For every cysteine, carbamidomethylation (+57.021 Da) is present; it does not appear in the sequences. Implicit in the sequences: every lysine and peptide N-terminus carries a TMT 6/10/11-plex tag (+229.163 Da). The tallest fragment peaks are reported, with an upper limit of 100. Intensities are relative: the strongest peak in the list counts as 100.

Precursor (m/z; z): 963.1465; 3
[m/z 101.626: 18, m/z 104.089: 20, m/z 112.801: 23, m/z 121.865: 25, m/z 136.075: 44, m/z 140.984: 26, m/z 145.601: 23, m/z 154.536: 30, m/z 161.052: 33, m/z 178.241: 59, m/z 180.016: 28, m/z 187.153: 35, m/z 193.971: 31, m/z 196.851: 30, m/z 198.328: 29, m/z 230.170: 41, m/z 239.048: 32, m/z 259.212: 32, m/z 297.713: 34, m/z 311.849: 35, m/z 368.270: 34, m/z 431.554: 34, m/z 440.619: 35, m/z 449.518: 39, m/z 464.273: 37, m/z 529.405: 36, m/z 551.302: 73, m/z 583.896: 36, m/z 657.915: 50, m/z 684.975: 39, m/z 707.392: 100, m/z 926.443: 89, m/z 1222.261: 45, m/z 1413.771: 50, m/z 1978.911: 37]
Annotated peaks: 1413.77 [y11], 707.39 [y11++], 464.27 [b2 +AY], 551.30 [b3 +S], 926.44 [b6 +PYD], 136.08 [imm(Y)], 230.17 [tag ion]
Sequence: AYSPYDYQPCPGGPNQSFRPK
Confidence in the match: 60%

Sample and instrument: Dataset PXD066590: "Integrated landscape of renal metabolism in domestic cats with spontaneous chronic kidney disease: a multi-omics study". Taxonomy: Felis catus. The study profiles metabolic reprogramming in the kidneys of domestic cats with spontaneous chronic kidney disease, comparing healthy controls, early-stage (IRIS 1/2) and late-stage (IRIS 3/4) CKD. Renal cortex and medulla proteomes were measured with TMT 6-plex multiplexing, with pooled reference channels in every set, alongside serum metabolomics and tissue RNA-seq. Peptides were generated by digestion with trypsin. Tandem mass spectra were obtained on Orbitrap Fusion Lumos.